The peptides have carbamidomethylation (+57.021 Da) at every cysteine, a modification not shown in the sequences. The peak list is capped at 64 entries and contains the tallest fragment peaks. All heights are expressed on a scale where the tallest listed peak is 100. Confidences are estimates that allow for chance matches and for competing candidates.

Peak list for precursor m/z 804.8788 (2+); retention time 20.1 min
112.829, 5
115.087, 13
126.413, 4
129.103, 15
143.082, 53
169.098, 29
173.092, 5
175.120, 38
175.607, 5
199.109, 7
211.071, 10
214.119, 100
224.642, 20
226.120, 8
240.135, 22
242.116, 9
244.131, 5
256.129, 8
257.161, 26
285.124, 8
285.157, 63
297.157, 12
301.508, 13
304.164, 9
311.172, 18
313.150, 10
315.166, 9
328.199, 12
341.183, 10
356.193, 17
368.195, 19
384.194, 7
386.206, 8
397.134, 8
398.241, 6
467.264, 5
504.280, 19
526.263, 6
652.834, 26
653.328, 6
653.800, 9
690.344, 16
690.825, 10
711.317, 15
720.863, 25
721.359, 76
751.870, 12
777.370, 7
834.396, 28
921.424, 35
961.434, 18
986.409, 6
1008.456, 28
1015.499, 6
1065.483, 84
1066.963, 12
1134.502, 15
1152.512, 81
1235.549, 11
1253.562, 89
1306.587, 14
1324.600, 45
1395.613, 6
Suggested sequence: AAAAATSGSSGSGESLER
Conf.: 0.99
Molecular formula: C62H105N21O29
Theoretical neutral mass: 1607.7387 Da
Precursor error: +2.7 ppm
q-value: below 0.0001
Observed mass: 1607.743 Da
Order not shown by the fragments: G13-E14, S15-L16
What each peak is:
115.087	a(2)
143.082	b(2)
173.092	internal AT
175.120	y(1)
214.119	b(3)
226.120	internal AAT-H2O
244.131	internal AAT
257.161	a(4)
285.157	b(4)
304.164	y(2)
315.166	internal AAAT
328.199	a(5)
356.193	b(5)
504.280	y(4)
526.263	b(7)-H2O
653.800	y(14)-H2O++
690.344	y(6)
777.370	y(7)
834.396	y(8)
921.424	y(9)
1008.456	y(10)
1065.483	y(11)
1134.502	y(12)-H2O
1152.512	y(12)
1235.549	y(13)-H2O
1253.562	y(13)
1306.587	y(14)-H2O
1324.600	y(14)

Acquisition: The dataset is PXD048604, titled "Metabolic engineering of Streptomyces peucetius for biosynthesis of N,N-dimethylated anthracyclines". Origin (species): Streptomyces peucetius subsp. caesius. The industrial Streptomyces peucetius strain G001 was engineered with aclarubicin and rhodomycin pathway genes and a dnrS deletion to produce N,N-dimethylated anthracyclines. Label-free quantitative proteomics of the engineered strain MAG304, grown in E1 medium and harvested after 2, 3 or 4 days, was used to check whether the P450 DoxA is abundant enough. Cleavage enzyme: trypsin. Spectra from Q Exactive HF, fragmentation method HCD.